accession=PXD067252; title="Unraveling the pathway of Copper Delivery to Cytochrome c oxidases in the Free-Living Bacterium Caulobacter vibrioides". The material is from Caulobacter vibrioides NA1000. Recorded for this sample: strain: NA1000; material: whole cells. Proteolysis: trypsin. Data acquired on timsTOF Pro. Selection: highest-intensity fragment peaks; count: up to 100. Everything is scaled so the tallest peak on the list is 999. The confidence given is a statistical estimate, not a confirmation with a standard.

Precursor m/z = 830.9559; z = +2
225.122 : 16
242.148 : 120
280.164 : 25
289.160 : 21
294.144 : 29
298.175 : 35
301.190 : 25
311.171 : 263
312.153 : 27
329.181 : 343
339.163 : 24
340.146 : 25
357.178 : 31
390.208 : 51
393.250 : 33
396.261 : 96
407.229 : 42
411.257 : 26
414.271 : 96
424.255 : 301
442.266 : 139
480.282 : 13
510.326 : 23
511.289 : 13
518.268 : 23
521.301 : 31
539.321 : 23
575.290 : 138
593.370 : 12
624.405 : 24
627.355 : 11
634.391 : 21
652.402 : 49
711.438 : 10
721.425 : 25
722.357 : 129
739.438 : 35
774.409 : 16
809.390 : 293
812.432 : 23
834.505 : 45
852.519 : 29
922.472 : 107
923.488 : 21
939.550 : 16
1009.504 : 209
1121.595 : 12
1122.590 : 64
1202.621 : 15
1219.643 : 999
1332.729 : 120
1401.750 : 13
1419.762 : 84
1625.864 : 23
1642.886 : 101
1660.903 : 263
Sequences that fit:
1. LQSLPLSLSFGQTGGR (0.99)
Molecular formula: C73H121N21O23 | Share of listed intensity explained: 88% | Protein match: Glucose-6-phosphate 1-dehydrogenase (zwf, A0A0H3C940) | Protein positions: 399-414 | Species: Caulobacter vibrioides | Order taken from the database: G14-R16
Explained peaks: [(225.122, "b2-NH3"), (242.148, "b2"), (280.164, "int. SLP-H2O"), (289.160, "y3"), (298.175, "int. SLP"), (301.190, "a3"), (311.171, "b3-H2O"), (312.153, "b3-NH3"), (329.181, "b3"), (390.208, "y4"), (411.257, "int. SLPL"), (414.271, "a4"), (424.255, "b4-H2O"), (442.266, "b4"), (518.268, "y5"), (539.321, "b5"), (575.290, "y6"), (624.405, "a6"), (634.391, "b6-H2O"), (652.402, "b6"), (711.438, "a7"), (721.425, "b7-H2O"), (722.357, "y7"), (739.438, "b7"), (774.409, "y15++"), (809.390, "y8"), (834.505, "b8-H2O"), (852.519, "b8"), (922.472, "y9"), (939.550, "b9"), (1009.504, "y10"), (1122.590, "y11"), (1202.621, "y12-NH3"), (1219.643, "y12"), (1332.729, "y13"), (1401.750, "y14-H2O"), (1419.762, "y14"), (1660.903, "parent")]